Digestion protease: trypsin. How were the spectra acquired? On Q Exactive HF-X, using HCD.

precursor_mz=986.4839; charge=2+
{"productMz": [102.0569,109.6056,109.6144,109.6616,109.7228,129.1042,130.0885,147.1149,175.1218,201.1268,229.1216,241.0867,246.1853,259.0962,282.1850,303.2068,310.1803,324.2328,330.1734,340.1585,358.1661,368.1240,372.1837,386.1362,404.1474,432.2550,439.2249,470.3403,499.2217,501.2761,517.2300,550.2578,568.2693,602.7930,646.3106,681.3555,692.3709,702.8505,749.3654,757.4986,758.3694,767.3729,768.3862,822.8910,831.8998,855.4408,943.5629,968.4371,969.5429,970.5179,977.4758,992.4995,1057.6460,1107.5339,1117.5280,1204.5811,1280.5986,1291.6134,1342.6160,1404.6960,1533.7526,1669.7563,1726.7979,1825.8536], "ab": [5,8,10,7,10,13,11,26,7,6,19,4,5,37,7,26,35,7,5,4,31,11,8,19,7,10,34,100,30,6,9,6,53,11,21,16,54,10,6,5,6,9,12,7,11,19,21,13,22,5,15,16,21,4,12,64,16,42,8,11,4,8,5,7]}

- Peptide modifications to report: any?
  Yes. The peptide carries the following: cyclisation to pyroglutamate on the N-terminus.

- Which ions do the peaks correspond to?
  y1 +K	147.1149
y2 +V	246.1853
y3 +G	303.2068
y4 +E	432.2550
y6 +PY	692.3709
y7 +Y	855.4408
y8 +H	992.4995
y9 +D	1107.5339
y10 +P	1204.5811
y10++	602.7930
y11 +S	1291.6134
y11++	646.3106
y12 +L	1404.6960
y12++	702.8505
y13 +E	1533.7526
y13++	767.3729
y14++ +E	831.8998
b3 +[-17.0265]-QVV	310.1803
b4 +E	439.2249
b5 +E	568.2693
b6 +L	681.3555
b7 +S	768.3862
b10 +PDH	1117.5280
b11 +Y	1280.5986
b14 +PYE	1669.7563
b15 +G	1726.7979
b16 +V	1825.8536
y1-H2O	129.1042
y1-NH3	130.0885
y13-H2O++	758.3694
y14-H2O++	822.8910
b5-H2O	550.2578
a3	282.1850
prec-H2O++	977.4758
int LS	201.1268
int VE	229.1216
int EE-H2O	241.0867
int EE	259.0962
int ELS	330.1734
int VEE	358.1661
int EEL	372.1837
E immonium	102.0569

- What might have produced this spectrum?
  [-17.0265]-QVVEELSPDHYPYEGVK
P(correct): 0.99
Close rivals: none found

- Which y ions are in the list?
  y1, y2, y3, y4, y6, y7, y8, y9, y10, y11, y12, y13 and y14.

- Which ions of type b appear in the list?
  b3, b4, b5, b6, b7, b10, b11, b14, b15 and b16.

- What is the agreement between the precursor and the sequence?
  Calc. m/z 986.4704, error +13.7 ppm.